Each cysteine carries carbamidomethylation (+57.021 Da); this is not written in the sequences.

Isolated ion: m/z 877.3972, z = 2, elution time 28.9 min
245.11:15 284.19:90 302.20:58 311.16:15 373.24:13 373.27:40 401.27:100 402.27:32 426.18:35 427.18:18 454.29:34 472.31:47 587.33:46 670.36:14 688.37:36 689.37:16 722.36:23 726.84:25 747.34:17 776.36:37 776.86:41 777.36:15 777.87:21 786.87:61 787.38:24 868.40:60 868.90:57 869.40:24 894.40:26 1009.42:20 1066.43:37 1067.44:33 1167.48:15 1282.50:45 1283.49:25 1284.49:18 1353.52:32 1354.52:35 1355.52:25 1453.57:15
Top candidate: TTVVADTGDFHAIDEY
Conf.: very high
Competing matches: nothing close
Calculated mass: 1752.7843 Da | Precursor error: -2.5 ppm | Bonds covered: 12 of 15 | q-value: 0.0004 | Protein match: Transaldolase (TALDO1, P37837) | Protein positions: 22-37 | Neutral mass: 1752.780 Da | Order taken from the database: H11-I13
Peak identities: 401.27: b4; 284.19: b3-H2O; 786.87: b15++; 868.40: precursor-H2O++; 302.20: b3; 472.31: b5; 587.33: b6; 1282.50: y11; 373.27: a4; 776.36: y14++; 1066.43: y9; 688.37: b7; 426.18: y3; 454.29: b5-H2O; 402.27: b4 isotope; 1353.52: y12; 894.40: y7; 726.84: y13++; 1283.49: y11 isotope; 722.36: b14++; 1009.42: y8; 747.34: y6; 689.37: b7 isotope; 1167.48: y10; 311.16: y2; 670.36: b7-H2O

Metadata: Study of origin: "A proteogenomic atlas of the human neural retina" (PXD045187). The sample under study is from Homo sapiens. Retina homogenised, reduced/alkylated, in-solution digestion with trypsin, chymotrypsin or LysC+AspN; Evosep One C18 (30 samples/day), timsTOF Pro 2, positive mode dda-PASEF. Sample details: material: neural retina; clinical group: healthy (no visual impairment). The enzyme used for digestion was chymotrypsin. The spectra were recorded on timsTOF Pro 2. The fragment scans are low resolution (about ±0.5 m/z).